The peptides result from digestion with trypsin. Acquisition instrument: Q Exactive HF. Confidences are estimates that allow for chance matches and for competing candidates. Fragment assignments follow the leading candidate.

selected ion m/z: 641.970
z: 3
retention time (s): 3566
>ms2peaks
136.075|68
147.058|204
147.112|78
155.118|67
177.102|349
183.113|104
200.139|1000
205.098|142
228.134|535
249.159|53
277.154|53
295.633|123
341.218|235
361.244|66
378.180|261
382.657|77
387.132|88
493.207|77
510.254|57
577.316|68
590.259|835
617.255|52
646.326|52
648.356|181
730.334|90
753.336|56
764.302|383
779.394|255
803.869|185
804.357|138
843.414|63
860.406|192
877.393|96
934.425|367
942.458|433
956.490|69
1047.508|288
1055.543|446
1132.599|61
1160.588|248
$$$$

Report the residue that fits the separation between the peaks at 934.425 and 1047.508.
The residue mass of leucine or isoleucine (L/I) is 113.084, which matches the gap of 113.083.

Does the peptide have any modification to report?
Yes (propionamide on C11 and propionamide on C14).

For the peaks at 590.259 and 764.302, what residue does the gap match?
Observed difference: 174.043. Matching residue: cysteine (C) with propionamide. Residue mass: 174.046.

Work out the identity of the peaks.
y1 at 147.11; y3 at 378.18; y4 at 493.21; y5 at 590.26; y5(2+) at 295.63; y6 at 764.30; y6(2+) at 382.66; y7 at 877.39; y12(2+) at 753.34; y13(2+) at 803.87; y14(2+) at 860.41; b2 at 205.10; b8 at 934.43; b9 at 1047.51; b10 at 1160.59; a2 at 177.10; a10 at 1132.60; C[+71.0371]PD internal at 387.13

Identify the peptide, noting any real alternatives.
  GFLTERDDILC[+71.0371]PDC[+71.0371]GK [99%]
Another precursor seems to contribute: NILYMASETIK/2 at m/z 641.84, with b2 at 228.13; b3 at 341.22; y3 at 361.24; y5 at 577.32; y6 at 648.36; y7 at 779.39; y8 at 942.46; y9 at 1055.54